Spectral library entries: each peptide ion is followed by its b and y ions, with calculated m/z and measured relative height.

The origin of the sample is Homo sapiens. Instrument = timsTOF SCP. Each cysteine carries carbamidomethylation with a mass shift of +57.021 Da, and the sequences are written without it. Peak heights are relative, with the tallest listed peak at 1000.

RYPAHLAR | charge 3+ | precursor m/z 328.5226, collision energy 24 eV
(320.172,699) (b2)
(359.240,579) (y3)
(488.262,714) (b4)
(496.299,646) (y4)
(567.336,1000) (y5)

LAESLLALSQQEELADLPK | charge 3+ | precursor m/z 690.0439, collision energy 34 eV
(244.166,484) (y2)
(314.171,873) (b3)
(357.250,905) (y3)
(401.203,452) (b4)
(472.277,651) (y4)
(514.287,873) (b5)
(521.774,817) (y9^2+)
(543.314,730) (y5)
(585.804,738) (y10^2+)
(627.371,603) (b6)
(629.320,707) (y11^2+)
(656.398,1000) (y6)
(685.862,556) (y12^2+)
(698.408,810) (b7)
(785.440,707) (y7)
(811.492,452) (b8)
(914.483,810) (y8)
(1042.542,833) (y9)
(1154.642,627) (b11)
(1596.848,698) (b15)

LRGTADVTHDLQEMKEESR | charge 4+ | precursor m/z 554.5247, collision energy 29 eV
(262.151,674) (y2)
(324.669,339) (y5^2+)
(390.189,518) (y6^2+)
(391.194,596) (y3)
(407.725,200) (b8^2+)
(428.262,257) (b4)
(454.711,39) (y7^2+)
(476.254,339) (b9^2+)
(499.299,300) (b5)
(518.740,439) (y8^2+)
(520.236,361) (y4)
(533.767,665) (b10^2+)
(575.282,417) (y9^2+)
(590.309,522) (b11^2+)
(614.326,613) (b6)
(632.796,496) (y10^2+)
(648.331,795) (y5)
(654.339,509) (b12^2+)
(701.325,1000) (y11^2+)
(713.394,348) (b7)
(718.860,426) (b13^2+)
(751.849,587) (y12^2+)
(779.372,322) (y6)
(784.380,604) (b14^2+)
(814.442,374) (b8)
(1066.528,287) (b10)

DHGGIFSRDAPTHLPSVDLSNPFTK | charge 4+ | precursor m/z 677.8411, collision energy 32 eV
(253.093,1000) (b2)
(367.136,507) (b4)
(510.772,622) (y9^2+)
(602.814,821) (y11^2+)
(627.797,779) (b12^2+)
(693.357,414) (y6)
(696.326,729) (b13^2+)
(752.868,864) (b14^2+)
(921.468,428) (y8)
(1020.536,64) (y9)
(1204.621,586) (y11)
(1652.864,64) (y15)

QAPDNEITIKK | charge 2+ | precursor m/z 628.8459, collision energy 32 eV
(297.156,524) (b3)
(388.292,983) (y3)
(489.340,426) (y4)
(602.424,1000) (y5)
(731.466,910) (y6)
(845.509,615) (y7)
(960.536,303) (y8)
(1057.589,558) (y9)

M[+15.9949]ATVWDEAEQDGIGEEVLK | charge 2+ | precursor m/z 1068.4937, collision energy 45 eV
(320.127,692) (b3)
(359.265,604) (y3)
(605.275,868) (b5)
(674.372,1000) (y6)
(720.302,813) (b6)
(844.477,494) (y8)
(920.382,275) (b8)
(959.504,615) (y9)
(1049.424,670) (b9)
(1087.563,604) (y10)

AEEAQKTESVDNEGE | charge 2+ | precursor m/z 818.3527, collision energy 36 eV
(205.082,240) (y2)
(330.130,177) (b3)
(334.124,199) (y3)
(401.167,177) (b4)
(448.167,322) (y4)
(529.225,233) (b5)
(563.194,1000) (y5)
(657.320,603) (b6)
(662.263,132) (y6)
(749.295,272) (y7)
(758.368,121) (b7)
(878.337,132) (y8)
(887.411,201) (b8)
(974.443,104) (b9)
(979.385,194) (y9)
(1073.511,272) (b10)
(1107.480,201) (y10)
(1188.538,205) (b11)
(1235.539,104) (y11)
(1302.581,179) (b12)
(1306.576,89) (y12)
(1435.618,84) (y13)